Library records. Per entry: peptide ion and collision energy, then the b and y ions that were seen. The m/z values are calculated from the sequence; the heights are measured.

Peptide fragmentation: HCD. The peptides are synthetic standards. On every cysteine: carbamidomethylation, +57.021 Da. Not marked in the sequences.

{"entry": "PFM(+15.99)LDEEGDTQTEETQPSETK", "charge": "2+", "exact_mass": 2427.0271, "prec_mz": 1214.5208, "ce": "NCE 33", "mzs": [147.113, 245.128, 248.160, 377.203, 392.164, 464.235, 505.248, 561.288, 620.275, 689.346, 749.317, 790.394, 878.360, 919.437, 1048.479, 1050.408, 1149.527, 1378.633, 1550.682], "intensities": [3, 24, 20, 5, 47, 9, 5, 100, 18, 6, 4, 14, 3, 7, 4, 5, 10, 6, 6], "ion": ["y1", "b2", "y2", "y3", "b3", "y4", "b4", "y5", "b5", "y6", "b6", "y7", "b7", "y8", "y9", "b9", "y10", "y12", "y14"]}

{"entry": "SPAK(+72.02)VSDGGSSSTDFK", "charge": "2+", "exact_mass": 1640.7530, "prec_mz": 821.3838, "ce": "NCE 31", "mzs": [147.113, 185.092, 256.129, 294.181, 409.208, 436.211, 456.245, 479.727, 510.256, 523.243, 544.231, 555.314, 597.288, 642.346, 684.320, 729.341, 757.373, 771.352, 777.868, 814.394, 828.373, 871.416, 885.395, 958.448, 1000.422, 1045.480, 1087.454, 1132.512, 1186.522, 1233.559, 1348.586, 1386.638, 1457.675], "intensities": [11, 25, 24, 31, 4, 1, 85, 1, 5, 1, 3, 29, 8, 1, 7, 2, 8, 6, 12, 1, 9, 1, 34, 1, 24, 2, 100, 1, 53, 1, 2, 13, 9], "ion": ["y1", "b2", "b3", "y2", "y3", "b9^2", "b4", "b10^2", "y4", "b11^2", "y11^2", "b5", "y5", "b6", "y6", "y14^2", "b7", "y7", "y15^2", "b8", "y8", "b9", "y9", "b10", "y10", "b11", "y11", "b12", "y12", "b13", "b14", "y13", "y14"]}

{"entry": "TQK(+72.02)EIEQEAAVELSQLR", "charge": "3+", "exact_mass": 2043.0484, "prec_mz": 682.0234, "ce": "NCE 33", "mzs": [175.119, 230.114, 252.150, 288.203, 336.682, 401.203, 416.262, 430.230, 465.232, 503.294, 529.754, 559.272, 565.272, 600.791, 616.378, 672.356, 745.420, 801.399, 844.489, 915.526, 929.457, 986.563, 1058.500, 1115.605, 1129.537, 1200.574, 1243.664], "intensities": [18, 9, 1, 11, 2, 13, 13, 14, 12, 47, 33, 28, 9, 3, 54, 38, 100, 26, 64, 46, 15, 25, 12, 9, 6, 8, 2], "ion": ["y1", "b2", "y4^2", "y2", "b5^2", "b6^2", "y3", "b3", "b7^2", "y4", "b8^2", "b4", "b9^2", "b10^2", "y5", "b5", "y6", "b6", "y7", "y8", "b7", "y9", "b8", "y10", "b9", "b10", "y11"]}

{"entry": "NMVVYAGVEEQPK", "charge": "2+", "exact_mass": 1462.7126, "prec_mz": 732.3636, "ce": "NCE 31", "mzs": [147.113, 244.166, 246.091, 345.159, 372.224, 444.228, 501.267, 510.753, 607.291, 630.309, 678.328, 729.378, 786.399, 857.436, 1020.500, 1092.503, 1119.568, 1218.636, 1220.562], "intensities": [15, 20, 88, 100, 9, 20, 12, 1, 2, 18, 4, 5, 29, 43, 50, 3, 39, 22, 1], "ion": ["y1", "y2", "b2", "b3", "y3", "b4", "y4", "y9^2", "b5", "y5", "b6", "y6", "y7", "y8", "y9", "b10", "y10", "y11", "b11"]}

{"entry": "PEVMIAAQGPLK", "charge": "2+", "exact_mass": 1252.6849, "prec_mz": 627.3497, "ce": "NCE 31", "mzs": [147.113, 227.103, 260.197, 326.171, 357.250, 414.271, 457.212, 514.302, 542.330, 570.296, 578.823, 613.367, 641.333, 684.404, 797.488, 840.428, 897.450, 928.528, 1027.597, 1107.587, 1156.639], "intensities": [13, 100, 2, 52, 10, 22, 27, 1, 18, 3, 3, 20, 2, 47, 36, 1, 2, 43, 51, 1, 14], "ion": ["y1", "b2", "y2", "b3", "y3", "y4", "b4", "y10^2", "y5", "b5", "y11^2", "y6", "b6", "y7", "y8", "b8", "b9", "y9", "y10", "b11", "y11"]}

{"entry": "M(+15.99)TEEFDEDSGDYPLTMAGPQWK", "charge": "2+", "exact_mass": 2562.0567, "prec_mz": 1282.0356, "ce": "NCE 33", "mzs": [147.113, 249.090, 333.192, 378.133, 507.176, 558.303, 615.325, 686.362, 817.403, 918.450, 1128.587], "intensities": [12, 73, 35, 18, 29, 71, 100, 49, 50, 50, 73], "ion": ["y1", "b2", "y2", "b3", "b4", "y4", "y5", "y6", "y7", "y8", "y10"]}